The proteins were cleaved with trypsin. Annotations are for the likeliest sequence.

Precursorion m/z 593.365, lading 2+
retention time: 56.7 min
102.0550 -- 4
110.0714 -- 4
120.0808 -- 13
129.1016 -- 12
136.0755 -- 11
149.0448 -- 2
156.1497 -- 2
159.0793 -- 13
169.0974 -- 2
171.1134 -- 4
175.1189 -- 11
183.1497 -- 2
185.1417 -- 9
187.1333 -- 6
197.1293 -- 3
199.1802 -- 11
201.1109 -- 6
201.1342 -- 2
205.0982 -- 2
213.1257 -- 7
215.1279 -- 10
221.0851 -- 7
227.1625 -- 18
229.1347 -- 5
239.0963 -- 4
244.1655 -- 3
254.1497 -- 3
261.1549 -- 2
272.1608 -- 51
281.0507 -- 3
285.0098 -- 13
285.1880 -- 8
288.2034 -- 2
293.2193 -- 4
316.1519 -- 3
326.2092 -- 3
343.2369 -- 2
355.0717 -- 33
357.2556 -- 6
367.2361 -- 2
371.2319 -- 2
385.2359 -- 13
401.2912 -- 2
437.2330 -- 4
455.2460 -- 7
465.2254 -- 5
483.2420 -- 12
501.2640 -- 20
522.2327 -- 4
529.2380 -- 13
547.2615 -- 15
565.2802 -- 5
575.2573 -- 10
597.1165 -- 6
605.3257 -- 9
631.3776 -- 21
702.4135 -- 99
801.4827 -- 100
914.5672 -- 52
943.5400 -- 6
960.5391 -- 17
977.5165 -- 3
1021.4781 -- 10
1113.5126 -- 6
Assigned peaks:
  175.1189 y1 +R
  288.2034 y2 +L
  401.2912 y3 +L
  631.3776 y5 +ET
  702.4135 y6 +A
  801.4827 y7 +V
  914.5672 y8 +L
  272.1608 b3 +TGL
  254.1497 b3-H2O
  367.2361 b4-H2O
  244.1655 a3
  171.1134 int GL
  102.0550 E immonium
Assignment: TGLLVAETLLR
Confidence in the match: 0.99
Modified residues: none | Calculated mass: 1184.7129 Da | Neutral mass: 1184.715 Da